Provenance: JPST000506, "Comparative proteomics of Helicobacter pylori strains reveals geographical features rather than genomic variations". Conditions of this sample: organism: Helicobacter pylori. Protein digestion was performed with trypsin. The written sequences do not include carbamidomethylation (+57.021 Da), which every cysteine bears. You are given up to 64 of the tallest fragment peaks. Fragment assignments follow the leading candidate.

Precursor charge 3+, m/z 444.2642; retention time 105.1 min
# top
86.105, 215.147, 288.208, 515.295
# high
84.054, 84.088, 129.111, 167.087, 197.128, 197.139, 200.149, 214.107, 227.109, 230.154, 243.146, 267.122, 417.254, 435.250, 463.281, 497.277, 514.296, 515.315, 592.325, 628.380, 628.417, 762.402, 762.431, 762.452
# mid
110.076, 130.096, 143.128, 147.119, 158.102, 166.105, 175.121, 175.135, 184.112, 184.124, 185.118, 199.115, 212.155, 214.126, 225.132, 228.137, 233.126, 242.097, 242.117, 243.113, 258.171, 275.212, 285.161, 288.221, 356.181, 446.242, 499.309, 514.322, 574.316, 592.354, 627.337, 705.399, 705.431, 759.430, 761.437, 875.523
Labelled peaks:
275.212 y2
463.281 y4
592.325 y5
705.399 y6
762.431 y7
875.523 y8
258.171 y2-NH3
446.242 y4-NH3
574.316 y5-H2O
592.354 y11-H2O++
225.132 b2-H2O
215.147 a2
Match: ELVNLGIESTKK
Probability correct: 0.99
Modifications: none; Elemental formula: C58H103N15O20; Theoretical neutral mass: 1329.7504 Da; Mass error: +15.3 ppm; Matched intensity: 18%; Bond coverage: 6 of 11; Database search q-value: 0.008; Measured neutral mass: 1329.771 Da